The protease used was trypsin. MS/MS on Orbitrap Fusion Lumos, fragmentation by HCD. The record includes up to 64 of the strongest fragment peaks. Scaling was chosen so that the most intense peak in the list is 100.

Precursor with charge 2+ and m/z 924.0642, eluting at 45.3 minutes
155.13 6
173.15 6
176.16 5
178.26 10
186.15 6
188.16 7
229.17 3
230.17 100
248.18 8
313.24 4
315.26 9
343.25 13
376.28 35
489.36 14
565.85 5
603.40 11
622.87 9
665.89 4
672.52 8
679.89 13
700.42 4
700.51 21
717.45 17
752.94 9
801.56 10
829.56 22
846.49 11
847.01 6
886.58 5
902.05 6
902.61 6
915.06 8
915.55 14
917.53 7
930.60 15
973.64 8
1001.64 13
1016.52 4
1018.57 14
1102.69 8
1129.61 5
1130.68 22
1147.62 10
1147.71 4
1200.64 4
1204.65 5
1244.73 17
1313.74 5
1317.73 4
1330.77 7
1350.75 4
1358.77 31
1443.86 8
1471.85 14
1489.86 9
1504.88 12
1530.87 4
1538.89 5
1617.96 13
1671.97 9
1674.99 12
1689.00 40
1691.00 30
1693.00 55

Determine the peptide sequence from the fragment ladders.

The precursor has m/z 924.0642 and charge 2+, which gives a neutral mass of 1846.114 Da.

Reading the y ions from the C-terminus, with water plus a proton (19.018) as the start:
y1 376.28: +357.26 = K(+229.16)
y2 489.36: +113.08 = L/I
y3 603.40: +114.04 = N
y4 717.45: +114.05 = N
y5 846.49: +129.04 = E
y6 917.53: +71.04 = A
y7 1018.57: +101.04 = T
y8 1147.62: +129.05 = E
y9 1504.88: +357.26 = K(+229.16)
What is left from the last y ion to MH+: 342.24 = L/I with the terminal +229.16

From the N-terminus, the b series, with one proton (1.007) as its origin:
b1 343.25: +342.24 = L/I with the terminal +229.16
b2 700.51: +357.26 = K(+229.16)
b3 829.56: +129.05 = E
b4 930.60: +101.04 = T
b5 1001.64: +71.04 = A
b6 1130.68: +129.04 = E
b7 1244.73: +114.05 = N
b8 1358.77: +114.04 = N
b9 1471.85: +113.08 = L/I
Between the last b ion and the whole peptide (MH+ - H2O): 357.26 = K(+229.16)

Calculated mass 1846.113 Da; matched peptide [TMT6plex]-LK[TMT6plex]ETAENNLK[TMT6plex]. Note that the steps do not separate L from I.

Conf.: 99%
Marked peaks: cleaved tag (230.17), a1 (315.26), b1 (343.25), y1 (376.28), y2 (489.36), b6^2+ (565.85), y3 (603.40), b7^2+ (622.87), a2 (672.52), b8^2+ (679.89), y4-NH3 (700.42), b2 (700.51), y4 (717.45), y9^2+ (752.94), a3 (801.56), b3 (829.56), y5 (846.49), a4 (902.61), precursor-H2O^2+ (915.06), precursor-NH3^2+ (915.55), y6 (917.53), b4 (930.60), a5 (973.64), b5 (1001.64), y7 (1018.57), a6 (1102.69), y8-H2O (1129.61), b6 (1130.68), y8 (1147.62), b7 (1244.73), a8 (1330.77), b8 (1358.77), a9 (1443.86), b9 (1471.85), y9 (1504.88)